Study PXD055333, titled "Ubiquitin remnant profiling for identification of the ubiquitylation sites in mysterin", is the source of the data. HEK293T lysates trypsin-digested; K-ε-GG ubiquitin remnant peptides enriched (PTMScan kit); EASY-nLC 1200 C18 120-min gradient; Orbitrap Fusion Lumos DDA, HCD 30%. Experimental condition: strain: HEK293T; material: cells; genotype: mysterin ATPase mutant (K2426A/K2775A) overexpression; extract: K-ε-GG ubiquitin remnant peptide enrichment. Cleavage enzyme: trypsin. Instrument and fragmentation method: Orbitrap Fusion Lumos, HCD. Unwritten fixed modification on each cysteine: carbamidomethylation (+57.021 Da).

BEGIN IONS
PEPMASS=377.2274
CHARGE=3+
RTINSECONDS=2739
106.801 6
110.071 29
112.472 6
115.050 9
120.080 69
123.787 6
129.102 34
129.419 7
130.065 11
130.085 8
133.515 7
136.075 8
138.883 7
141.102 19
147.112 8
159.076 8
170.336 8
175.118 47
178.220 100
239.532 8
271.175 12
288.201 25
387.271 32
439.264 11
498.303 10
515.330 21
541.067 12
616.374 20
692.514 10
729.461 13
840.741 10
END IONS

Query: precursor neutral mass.
First m/z − 1.00728, then × 3: 1128.660 Da.

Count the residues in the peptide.
A total of 9 residues.

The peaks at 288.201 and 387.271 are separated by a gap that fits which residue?
The gap comes to 99.070. The residue that fits is valine (V), residue mass 99.068.

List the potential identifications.
ASK(+114.04)LTQVLR
Estimated confidence: very high, 99%

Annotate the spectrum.
175.118,y1
387.271,y3
288.201,y2
515.330,y4
616.374,y5
729.461,y6
271.175,y2-NH3
498.303,y4-NH3
159.076,b2